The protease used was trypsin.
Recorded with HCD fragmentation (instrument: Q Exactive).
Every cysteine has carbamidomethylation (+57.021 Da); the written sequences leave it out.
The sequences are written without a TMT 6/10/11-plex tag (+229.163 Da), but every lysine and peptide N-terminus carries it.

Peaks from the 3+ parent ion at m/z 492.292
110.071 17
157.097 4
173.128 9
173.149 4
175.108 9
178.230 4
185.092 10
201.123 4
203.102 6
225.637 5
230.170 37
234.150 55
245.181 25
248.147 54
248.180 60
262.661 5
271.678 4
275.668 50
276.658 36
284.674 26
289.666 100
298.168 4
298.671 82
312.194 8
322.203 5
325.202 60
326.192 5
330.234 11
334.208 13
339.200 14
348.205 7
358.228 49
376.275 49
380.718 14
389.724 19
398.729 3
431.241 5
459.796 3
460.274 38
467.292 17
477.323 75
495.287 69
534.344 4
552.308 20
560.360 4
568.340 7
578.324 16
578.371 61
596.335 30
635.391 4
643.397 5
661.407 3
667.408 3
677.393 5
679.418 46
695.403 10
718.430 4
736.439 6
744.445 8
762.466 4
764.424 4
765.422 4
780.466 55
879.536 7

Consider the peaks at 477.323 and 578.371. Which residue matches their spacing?
The gap equals 101.048 and corresponds to threonine (T), which has a residue mass of 101.048.

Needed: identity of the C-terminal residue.
K, lysine.

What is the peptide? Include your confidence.
QHTVTTTTK [confident, 99%]

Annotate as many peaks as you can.
376.275,y1 +K
477.323,y2 +T
578.371,y3 +T
679.418,y4 +T
780.466,y5 +T
879.536,y6 +V
358.228,b1 +Q
495.287,b2 +H
248.147,b2^2+
596.335,b3 +T
298.671,b3^2+
695.403,b4 +V
348.205,b4^2+
398.729,b5^2+ +T
560.360,y3-H2O
661.407,y4-H2O
578.324,b3-H2O
289.666,b3-H2O^2+
677.393,b4-H2O
339.200,b4-H2O^2+
389.724,b5-H2O^2+
330.234,a1
467.292,a2
568.340,a3
667.408,a4
173.128,internal TV-CO
175.108,internal TT-CO
185.092,internal TT-H2O
201.123,internal TV
203.102,internal TT
110.071,imm. H
230.170,whole tag